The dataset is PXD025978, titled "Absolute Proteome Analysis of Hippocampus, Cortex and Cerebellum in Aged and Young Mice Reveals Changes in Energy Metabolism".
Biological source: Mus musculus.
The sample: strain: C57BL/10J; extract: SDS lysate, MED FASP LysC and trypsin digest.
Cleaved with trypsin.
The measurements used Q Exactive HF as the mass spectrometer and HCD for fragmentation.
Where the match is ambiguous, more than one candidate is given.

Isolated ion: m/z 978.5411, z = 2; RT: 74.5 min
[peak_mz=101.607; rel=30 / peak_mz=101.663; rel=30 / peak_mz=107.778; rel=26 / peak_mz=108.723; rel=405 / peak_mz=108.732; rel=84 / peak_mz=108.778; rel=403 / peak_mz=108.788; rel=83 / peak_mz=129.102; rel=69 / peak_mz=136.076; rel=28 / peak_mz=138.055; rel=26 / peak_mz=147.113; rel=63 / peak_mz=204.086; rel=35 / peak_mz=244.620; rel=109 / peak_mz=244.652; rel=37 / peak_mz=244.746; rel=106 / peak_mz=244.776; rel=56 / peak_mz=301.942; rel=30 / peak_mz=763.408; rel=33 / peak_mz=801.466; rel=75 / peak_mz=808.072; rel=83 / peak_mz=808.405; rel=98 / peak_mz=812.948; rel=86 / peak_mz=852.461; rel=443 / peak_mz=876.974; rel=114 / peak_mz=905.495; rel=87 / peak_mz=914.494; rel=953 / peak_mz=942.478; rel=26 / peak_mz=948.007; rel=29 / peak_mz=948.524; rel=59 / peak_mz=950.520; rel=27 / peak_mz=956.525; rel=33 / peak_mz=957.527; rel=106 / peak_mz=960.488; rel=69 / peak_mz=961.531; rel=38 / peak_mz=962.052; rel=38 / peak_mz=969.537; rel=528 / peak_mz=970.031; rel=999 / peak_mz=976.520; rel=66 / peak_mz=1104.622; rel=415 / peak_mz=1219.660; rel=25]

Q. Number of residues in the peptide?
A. It has 18 residues.

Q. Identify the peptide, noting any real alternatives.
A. GAPERILDRCSTILVQGK
How sure: 0.99
Not ruled out: none found

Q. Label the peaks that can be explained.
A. y1-H2O = 129.102, y1 = 147.113, b14 2+ = 763.408, y14 2+ = 801.466, b15 2+ = 812.948, b8 = 852.461, b16 2+ = 876.974, b17 2+ = 905.495, y16 2+ = 914.494, y9 = 948.524, p-H2O 2+ = 969.537, p-NH3 2+ = 970.031, y10 = 1104.622, y11 = 1219.660

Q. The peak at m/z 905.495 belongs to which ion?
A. At m/z 905.495 the ion is b17 2+, which denotes the first 17 residues (GAPERILDRCSTILVQG), charge 2+.

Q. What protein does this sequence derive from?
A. Sodium/potassium-transporting ATPase subunit alpha-2 (Atp1a2, Q6PIE5), residues 506 to 523.